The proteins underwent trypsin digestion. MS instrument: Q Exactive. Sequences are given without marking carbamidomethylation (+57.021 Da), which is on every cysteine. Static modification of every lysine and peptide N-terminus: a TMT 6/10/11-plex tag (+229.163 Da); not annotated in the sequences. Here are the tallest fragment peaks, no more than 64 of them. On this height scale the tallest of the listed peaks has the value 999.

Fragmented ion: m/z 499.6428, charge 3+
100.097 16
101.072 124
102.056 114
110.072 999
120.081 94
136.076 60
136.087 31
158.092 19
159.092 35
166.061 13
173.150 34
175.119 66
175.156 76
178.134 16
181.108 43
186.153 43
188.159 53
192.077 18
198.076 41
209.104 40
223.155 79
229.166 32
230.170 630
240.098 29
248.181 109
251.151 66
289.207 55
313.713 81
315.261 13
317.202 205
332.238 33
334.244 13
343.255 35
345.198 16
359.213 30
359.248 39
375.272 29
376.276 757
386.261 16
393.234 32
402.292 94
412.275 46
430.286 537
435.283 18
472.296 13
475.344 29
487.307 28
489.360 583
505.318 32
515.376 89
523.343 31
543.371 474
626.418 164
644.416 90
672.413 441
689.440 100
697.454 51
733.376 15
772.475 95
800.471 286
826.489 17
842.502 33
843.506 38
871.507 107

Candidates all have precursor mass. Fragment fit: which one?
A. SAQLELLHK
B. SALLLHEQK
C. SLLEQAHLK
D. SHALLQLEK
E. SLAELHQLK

Answer: C (SLLEQAHLK). Compare the matched b and y ions: 5 for A, 2 for B, 11 for C, 3 for D and 4 for E.

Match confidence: 99%
Matched peaks:
110.072,imm. H
376.276,y1+
230.170,tag ion
489.360,y2+
430.286,b2+
543.371,b3+
672.413,b4+
800.471,b5+
317.202,b1+
626.418,y3+
101.072,imm. Q
102.056,imm. E
871.507,b6+
772.475,a5+
402.292,a2+
644.416,a4+
515.376,a3+
313.713,y3++
223.155,internal-HL-CO
251.151,internal-HL
289.207,a1+
697.454,y4+
412.275,b2-H2O+
181.108,internal-AH-CO
209.104,internal-AH
359.248,y1-NH3+